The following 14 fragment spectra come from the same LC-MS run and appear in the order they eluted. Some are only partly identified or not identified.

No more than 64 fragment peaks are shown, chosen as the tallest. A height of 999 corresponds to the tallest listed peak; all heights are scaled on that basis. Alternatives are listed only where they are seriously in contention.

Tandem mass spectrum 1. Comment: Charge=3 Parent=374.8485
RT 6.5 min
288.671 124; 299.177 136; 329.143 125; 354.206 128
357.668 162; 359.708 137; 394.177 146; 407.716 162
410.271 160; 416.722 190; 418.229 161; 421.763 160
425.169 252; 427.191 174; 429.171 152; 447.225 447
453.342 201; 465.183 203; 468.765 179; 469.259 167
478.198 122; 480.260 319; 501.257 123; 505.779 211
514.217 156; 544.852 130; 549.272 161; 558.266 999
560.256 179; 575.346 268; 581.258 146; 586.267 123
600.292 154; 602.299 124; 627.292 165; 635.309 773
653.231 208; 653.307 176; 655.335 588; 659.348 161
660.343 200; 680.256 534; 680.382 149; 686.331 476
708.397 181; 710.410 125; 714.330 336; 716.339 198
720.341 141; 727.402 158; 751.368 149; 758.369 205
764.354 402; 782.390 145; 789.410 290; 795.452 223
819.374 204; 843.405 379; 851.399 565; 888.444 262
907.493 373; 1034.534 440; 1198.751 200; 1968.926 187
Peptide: no reliable match

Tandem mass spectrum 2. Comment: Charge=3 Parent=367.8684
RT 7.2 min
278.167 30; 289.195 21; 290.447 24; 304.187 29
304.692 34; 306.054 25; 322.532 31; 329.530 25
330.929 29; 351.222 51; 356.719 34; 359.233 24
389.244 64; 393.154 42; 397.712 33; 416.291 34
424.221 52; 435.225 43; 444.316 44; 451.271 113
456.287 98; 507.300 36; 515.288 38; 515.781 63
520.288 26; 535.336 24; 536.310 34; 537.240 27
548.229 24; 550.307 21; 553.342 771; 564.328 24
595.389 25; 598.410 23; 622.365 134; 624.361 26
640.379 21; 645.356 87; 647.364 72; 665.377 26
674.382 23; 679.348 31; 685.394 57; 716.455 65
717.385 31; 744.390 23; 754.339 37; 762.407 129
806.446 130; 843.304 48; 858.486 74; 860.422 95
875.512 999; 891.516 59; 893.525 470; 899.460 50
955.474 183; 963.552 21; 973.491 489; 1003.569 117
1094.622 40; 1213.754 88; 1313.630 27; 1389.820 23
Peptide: unknown

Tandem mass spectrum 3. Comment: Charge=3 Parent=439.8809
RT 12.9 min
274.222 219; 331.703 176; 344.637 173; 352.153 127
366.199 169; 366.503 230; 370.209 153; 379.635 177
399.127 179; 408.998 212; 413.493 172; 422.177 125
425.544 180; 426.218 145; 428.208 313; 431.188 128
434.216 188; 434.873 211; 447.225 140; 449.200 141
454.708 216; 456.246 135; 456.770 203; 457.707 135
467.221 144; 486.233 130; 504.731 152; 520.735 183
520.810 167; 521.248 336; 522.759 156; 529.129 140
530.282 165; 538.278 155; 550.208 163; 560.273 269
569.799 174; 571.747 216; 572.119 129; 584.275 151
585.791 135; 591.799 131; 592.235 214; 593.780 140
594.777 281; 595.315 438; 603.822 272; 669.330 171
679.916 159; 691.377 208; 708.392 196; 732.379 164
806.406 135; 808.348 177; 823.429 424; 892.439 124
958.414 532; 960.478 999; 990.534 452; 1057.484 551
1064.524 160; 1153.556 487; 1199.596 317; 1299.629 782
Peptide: unknown

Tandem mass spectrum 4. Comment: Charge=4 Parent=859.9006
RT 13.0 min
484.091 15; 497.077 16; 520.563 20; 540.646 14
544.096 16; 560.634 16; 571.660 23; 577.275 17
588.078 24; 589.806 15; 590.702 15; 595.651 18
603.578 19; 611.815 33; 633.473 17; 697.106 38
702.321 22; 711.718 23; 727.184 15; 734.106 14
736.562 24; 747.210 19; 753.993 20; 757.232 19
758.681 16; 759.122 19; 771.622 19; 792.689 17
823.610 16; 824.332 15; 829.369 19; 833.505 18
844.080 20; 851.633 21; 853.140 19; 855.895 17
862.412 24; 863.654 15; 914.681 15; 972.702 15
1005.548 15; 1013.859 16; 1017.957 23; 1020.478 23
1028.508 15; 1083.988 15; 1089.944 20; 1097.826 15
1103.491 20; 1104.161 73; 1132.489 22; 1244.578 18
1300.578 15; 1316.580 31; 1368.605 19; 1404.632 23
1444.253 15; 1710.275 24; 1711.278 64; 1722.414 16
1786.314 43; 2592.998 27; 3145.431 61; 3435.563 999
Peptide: unknown

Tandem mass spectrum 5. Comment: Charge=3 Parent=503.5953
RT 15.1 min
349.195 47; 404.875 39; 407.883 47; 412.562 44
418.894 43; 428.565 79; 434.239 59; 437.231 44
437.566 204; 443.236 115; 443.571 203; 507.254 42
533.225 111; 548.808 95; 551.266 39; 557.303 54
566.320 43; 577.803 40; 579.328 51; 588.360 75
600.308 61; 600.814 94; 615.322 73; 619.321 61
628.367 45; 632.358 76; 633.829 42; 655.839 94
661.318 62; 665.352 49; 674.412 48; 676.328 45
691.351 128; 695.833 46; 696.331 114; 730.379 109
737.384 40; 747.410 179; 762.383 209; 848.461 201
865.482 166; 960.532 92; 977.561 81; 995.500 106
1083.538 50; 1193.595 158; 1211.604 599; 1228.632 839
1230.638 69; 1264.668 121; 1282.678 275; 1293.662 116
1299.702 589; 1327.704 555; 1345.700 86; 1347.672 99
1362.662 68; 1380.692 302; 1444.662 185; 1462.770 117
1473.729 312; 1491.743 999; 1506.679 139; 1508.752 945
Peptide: KSRLFDTKHDVY (0.95)
Chemical formula: C68H105N19O20
Explained intensity: 41%
Bonds covered: 8 of 11
Source protein: Receptor-interacting serine/threonine-protein kinase 4 (RIPK4, P57078)
Residues: 196-207
Matched peaks:
ion	m/z
y4	533.23
b9-NH3 2+	548.81
b9 2+	557.30
b11-NH3 2+	655.84
y5	661.32
b6-NH3	730.38
b6	747.41
y6	762.38
b7	848.46
b10-NH3	1211.60
b10	1228.63
y10	1293.66
a11	1299.70
b11	1327.70
y11-H2O	1362.66
y11	1380.69

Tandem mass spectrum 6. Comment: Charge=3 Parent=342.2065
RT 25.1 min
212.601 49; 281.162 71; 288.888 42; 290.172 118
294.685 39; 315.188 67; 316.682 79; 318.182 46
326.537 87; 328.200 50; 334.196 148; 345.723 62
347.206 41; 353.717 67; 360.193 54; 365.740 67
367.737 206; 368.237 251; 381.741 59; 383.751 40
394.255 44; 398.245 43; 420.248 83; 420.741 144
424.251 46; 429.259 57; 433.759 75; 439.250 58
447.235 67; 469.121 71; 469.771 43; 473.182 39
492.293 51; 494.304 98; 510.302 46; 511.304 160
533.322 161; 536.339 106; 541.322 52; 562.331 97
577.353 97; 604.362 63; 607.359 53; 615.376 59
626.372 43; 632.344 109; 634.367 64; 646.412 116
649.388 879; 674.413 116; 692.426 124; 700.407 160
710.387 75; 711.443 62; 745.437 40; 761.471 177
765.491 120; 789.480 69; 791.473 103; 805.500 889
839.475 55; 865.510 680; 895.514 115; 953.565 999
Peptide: APRAPRLML (0.75)
Matched peaks:
ion	m/z
y5 2+	315.19
b6-NH3 2+	316.68
b7 2+	381.74
y7-NH3 2+	420.25
b6-NH3	632.34
b6	649.39
y6	700.41
b7-NH3	745.44
y7-NH3	839.48
y8	953.57

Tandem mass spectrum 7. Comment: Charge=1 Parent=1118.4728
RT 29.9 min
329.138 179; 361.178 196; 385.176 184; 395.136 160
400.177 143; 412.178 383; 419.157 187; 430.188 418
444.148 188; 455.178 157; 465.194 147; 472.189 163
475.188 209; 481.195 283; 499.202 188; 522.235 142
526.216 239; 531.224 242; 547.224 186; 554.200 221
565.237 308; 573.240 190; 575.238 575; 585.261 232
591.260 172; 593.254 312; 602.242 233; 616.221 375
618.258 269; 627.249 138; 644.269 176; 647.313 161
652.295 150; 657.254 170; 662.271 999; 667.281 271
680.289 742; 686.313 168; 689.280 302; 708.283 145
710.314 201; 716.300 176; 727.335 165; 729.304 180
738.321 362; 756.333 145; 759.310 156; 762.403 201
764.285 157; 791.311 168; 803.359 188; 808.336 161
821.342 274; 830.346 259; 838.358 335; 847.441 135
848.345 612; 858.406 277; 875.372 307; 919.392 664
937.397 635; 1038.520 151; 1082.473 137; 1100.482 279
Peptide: AEQTYSWAY (0.95)
Chemical formula: C52H67N11O17
Explained intensity: 39%
Bonds covered: 5 of 8
Source protein: Signal peptide peptidase-like 3 (SPPL3, Q8TCT6)
Residues: 2-10
Matched peaks:
ion	m/z
b3	329.14
b4-H2O	412.18
b4	430.19
y4	526.22
b5-H2O	575.24
b5	593.25
a6	652.30
b6-H2O	662.27
b6	680.29
y5	689.28
b7-H2O	848.35
b8-H2O	919.39
b8	937.40
prec-H2O	1100.48

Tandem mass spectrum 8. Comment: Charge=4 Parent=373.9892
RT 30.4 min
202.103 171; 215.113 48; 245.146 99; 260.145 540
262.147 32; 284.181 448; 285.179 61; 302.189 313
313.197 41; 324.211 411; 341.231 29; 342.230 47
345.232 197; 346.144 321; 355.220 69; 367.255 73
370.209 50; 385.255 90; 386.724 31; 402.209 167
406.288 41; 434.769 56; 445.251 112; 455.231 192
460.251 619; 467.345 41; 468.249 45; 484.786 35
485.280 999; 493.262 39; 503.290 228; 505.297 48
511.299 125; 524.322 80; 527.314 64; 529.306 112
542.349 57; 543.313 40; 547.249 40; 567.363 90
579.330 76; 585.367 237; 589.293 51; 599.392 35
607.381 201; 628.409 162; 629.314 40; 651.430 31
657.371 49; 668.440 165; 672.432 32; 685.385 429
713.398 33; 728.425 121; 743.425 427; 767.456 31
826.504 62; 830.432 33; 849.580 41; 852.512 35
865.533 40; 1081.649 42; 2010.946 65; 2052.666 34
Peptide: none found

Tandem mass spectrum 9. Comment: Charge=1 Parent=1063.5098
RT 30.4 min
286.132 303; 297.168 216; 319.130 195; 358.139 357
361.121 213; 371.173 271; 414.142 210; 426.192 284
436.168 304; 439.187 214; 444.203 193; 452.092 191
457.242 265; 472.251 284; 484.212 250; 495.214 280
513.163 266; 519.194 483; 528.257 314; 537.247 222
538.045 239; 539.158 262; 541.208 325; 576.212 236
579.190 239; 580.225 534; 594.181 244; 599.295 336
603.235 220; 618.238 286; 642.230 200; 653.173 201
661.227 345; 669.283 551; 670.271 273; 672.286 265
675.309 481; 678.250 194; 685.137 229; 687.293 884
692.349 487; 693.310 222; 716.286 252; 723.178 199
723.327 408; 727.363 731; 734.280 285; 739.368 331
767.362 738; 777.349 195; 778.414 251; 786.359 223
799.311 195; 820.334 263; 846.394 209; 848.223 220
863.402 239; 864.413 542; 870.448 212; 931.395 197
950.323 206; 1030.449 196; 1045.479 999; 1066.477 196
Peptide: AEGIIDQGGGF (0.90)
Chemical formula: C46H70N12O17
Explained intensity: 24%
Bonds covered: 5 of 10
Source protein: E3 ubiquitin-protein ligase HECTD3 (HECTD3, Q5T447)
Residues: 534-544
Matched peaks:
ion	m/z
y4-H2O	319.13
y6	580.23
b6	599.30
y7-H2O	675.31
y7	693.31
b7	727.36
b8-NH3	767.36
y9-NH3	846.39
y9	863.40
prec-H2O	1045.48

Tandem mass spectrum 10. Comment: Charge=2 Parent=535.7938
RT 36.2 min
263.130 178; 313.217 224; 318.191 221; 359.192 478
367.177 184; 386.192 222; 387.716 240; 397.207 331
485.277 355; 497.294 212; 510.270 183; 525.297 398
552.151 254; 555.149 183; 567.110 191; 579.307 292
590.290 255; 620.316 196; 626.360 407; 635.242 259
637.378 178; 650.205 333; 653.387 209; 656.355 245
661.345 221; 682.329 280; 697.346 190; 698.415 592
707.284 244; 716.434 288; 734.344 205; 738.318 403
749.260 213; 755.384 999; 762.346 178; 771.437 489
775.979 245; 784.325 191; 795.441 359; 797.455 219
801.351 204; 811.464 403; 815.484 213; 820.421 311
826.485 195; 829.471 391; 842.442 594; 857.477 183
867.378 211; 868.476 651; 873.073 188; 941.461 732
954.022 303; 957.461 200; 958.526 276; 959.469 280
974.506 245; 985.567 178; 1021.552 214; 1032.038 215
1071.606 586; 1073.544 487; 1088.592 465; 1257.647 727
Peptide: no confident match

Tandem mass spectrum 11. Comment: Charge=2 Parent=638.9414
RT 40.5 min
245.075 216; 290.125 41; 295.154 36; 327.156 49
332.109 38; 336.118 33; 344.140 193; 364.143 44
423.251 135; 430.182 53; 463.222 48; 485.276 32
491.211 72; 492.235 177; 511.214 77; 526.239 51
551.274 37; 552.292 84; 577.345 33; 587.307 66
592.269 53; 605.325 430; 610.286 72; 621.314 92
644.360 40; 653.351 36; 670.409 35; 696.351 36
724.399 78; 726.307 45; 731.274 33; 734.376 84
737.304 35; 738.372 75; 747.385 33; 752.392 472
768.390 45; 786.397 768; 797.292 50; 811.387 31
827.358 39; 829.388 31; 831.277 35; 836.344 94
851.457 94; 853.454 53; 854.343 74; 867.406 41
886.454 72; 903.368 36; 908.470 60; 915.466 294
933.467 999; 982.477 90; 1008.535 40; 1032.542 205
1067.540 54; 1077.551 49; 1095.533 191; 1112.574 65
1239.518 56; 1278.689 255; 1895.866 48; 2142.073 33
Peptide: unknown
A peptide near this m/z would explain some peaks: DEVFFSEKIY, 2+, precursor 638.80. Ions: b2 245.08, b3 344.14, b4 491.21, y6 786.40, y7 933.47, y8 1032.54, b9 1095.53

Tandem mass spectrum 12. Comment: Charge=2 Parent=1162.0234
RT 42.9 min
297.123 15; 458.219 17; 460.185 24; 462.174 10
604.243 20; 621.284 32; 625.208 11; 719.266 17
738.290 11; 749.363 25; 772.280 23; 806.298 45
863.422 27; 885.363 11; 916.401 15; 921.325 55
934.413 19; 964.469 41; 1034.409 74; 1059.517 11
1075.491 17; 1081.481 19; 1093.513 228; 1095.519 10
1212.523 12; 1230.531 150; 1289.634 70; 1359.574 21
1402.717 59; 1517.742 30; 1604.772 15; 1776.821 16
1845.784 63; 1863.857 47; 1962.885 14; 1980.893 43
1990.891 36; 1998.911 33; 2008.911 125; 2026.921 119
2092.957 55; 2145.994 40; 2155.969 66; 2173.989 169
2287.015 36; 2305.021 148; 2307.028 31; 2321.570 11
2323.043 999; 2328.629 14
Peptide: TDQDGSDSPRSSLNNSLSDQSL (0.90)
Chemical formula: C90H147N29O43
Explained intensity: 49%
Bonds covered: 6 of 21
Source protein: Forkhead box protein J3 (FOXJ3, Q9UPW0)
Residues: 216-237
Matched peaks:
ion	m/z
b4	460.19
b6	604.24
b7	719.27
y7	749.36
b8	806.30
y8	863.42
b9-H2O	885.36
y13-H2O	1402.72
y14	1517.74
y15	1604.77
y18-H2O	1845.78
y18	1863.86
b21-H2O	2173.99
prec	2323.04

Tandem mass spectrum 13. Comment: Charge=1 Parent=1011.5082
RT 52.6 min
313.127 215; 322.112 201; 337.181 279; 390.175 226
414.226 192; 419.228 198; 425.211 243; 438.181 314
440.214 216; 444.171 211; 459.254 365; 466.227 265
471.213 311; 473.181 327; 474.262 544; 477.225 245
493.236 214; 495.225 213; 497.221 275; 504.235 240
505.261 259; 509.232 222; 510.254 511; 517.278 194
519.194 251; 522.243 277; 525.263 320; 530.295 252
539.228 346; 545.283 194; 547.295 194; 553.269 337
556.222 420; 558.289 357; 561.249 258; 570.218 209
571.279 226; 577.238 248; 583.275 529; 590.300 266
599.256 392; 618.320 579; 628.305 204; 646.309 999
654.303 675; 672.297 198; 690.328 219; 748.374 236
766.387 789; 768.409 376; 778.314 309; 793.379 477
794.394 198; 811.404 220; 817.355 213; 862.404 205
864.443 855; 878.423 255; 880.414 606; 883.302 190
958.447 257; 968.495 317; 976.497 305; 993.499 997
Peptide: FPIGSSGFSL (0.95)
Chemical formula: C48H70N10O14
Explained intensity: 31%
Bonds covered: 6 of 9
Source protein: Nuclear pore complex protein Nup153 (NUP153, P49790)
Residues: 156-165
Matched peaks:
ion	m/z
y5	510.25
b6-H2O	571.28
a7	618.32
b7-H2O	628.31
b7	646.31
y7	654.30
b8	793.38
b8 isotope	794.39
b9-H2O	862.40
y9	864.44
b9	880.41
prec-H2O	993.50

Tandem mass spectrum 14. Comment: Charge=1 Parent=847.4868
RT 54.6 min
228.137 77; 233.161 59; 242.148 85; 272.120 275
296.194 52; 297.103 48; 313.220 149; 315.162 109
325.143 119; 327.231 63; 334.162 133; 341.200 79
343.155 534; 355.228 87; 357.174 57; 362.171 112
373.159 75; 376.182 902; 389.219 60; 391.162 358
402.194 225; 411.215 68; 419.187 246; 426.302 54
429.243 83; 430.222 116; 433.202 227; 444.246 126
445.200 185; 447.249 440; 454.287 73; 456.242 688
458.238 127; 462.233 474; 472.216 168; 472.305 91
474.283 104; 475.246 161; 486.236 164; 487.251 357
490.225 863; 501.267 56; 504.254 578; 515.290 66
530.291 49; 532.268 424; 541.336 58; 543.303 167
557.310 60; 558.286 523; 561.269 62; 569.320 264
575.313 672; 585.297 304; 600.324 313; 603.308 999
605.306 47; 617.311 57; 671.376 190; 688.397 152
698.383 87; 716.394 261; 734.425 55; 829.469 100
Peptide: IFDVGALL (0.90)
Chemical formula: C41H66N8O11
Explained intensity: 45%
Bonds covered: 5 of 7
Source protein: Formin-like protein 1 (FMNL1, O95466)
Residues: 381-388
Matched peaks:
ion	m/z
a2	233.16
int GAL	242.15
int DVG	272.12
int DVGA	343.16
y4-H2O	355.23
int FDV	362.17
b3	376.18
int FDVG	419.19
a4	447.25
y5	472.31
b4	475.25
b5	532.27
y6-H2O	569.32
a6	575.31
b6-H2O	585.30
b6	603.31
a7	688.40
b7-H2O	698.38
b7	716.39
prec-H2O	829.47

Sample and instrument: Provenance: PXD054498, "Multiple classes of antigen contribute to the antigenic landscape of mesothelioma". Sample species: Homo sapiens. Sample details: material: pleural effusion cells; clinical group: epithelioid malignant pleural mesothelioma; extract: HLA class I peptides (W6/32 immunoprecipitation). The spectra come from peptides that were not subjected to protease digestion. Spectra from Bruker Daltonics timsTOF series.